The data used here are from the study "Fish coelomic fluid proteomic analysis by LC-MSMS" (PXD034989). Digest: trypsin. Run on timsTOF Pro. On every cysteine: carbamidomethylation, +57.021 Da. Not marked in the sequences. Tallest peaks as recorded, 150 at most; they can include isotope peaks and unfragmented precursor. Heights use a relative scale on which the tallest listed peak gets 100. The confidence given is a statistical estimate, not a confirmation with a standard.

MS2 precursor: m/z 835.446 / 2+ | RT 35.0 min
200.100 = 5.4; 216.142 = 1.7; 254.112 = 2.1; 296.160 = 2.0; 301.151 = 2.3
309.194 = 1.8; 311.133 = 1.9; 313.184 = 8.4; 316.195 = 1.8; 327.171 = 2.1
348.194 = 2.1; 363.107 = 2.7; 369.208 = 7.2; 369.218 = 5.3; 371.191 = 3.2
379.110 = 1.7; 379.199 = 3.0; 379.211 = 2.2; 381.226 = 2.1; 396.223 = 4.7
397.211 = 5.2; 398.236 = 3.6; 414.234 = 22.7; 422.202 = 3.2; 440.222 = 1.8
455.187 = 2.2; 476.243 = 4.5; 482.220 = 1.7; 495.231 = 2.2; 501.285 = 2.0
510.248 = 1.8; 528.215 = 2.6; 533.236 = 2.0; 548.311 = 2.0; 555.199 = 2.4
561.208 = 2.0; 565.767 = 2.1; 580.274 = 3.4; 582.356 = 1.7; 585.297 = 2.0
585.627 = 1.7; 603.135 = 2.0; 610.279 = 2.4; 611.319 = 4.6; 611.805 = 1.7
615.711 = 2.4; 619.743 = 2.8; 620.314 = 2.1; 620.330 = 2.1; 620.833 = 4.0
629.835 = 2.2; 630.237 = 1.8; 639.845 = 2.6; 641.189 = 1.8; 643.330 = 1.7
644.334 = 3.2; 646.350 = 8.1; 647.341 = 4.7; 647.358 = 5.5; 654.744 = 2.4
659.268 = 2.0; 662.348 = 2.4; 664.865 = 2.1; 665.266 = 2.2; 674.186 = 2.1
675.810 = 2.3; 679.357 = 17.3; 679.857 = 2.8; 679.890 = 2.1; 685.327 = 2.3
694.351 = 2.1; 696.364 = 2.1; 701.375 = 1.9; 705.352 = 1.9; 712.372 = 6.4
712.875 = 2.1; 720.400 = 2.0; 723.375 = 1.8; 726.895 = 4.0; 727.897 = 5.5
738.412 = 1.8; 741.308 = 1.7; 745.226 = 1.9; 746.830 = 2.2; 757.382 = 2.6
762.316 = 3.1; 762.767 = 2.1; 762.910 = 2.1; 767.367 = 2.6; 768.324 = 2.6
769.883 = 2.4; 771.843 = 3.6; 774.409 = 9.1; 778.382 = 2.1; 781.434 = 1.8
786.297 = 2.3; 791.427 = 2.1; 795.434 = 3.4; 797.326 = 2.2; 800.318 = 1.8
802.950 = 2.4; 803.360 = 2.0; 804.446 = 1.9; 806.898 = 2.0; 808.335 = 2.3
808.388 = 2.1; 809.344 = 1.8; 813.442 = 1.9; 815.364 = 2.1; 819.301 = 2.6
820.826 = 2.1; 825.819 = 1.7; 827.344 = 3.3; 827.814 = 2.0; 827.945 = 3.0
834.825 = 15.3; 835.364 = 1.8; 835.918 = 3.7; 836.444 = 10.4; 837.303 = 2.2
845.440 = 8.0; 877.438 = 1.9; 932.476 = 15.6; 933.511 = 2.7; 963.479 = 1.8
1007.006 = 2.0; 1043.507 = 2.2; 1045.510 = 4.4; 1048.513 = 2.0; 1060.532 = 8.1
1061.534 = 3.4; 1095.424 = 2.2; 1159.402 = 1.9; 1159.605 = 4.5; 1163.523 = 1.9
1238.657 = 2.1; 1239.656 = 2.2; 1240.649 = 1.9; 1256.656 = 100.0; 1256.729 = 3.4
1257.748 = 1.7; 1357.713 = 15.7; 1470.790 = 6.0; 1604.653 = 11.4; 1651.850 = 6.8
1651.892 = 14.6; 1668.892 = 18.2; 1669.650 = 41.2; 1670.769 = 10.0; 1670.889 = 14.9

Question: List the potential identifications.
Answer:
- AQLTPVQSAQGLQSNK [very strong]

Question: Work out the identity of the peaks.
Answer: 476.24 = y4, 646.35 = y6, 774.41 = y7, 845.44 = y8, 932.48 = y9, 1060.53 = y10, 1159.61 = y11, 1256.66 = y12, 1357.71 = y13, 679.36 = y13^2, 1470.79 = y14, 200.10 = b2, 313.18 = b3, 414.23 = b4, 738.41 = b7, 757.38 = y7-NH3, 1043.51 = y10-NH3, 1238.66 = y12-H2O, 620.31 = y12-NH3^2, 726.90 = y14-H2O^2, 296.16 = b3-NH3, 396.22 = b4-H2O, 397.21 = b4-NH3, 720.40 = b7-H2O, 647.36 = y6 iso1, 679.86 = y13^2 iso1, 1061.53 = y10 iso1, 1239.66 = y12-H2O iso1, 1240.65 = y12-H2O iso2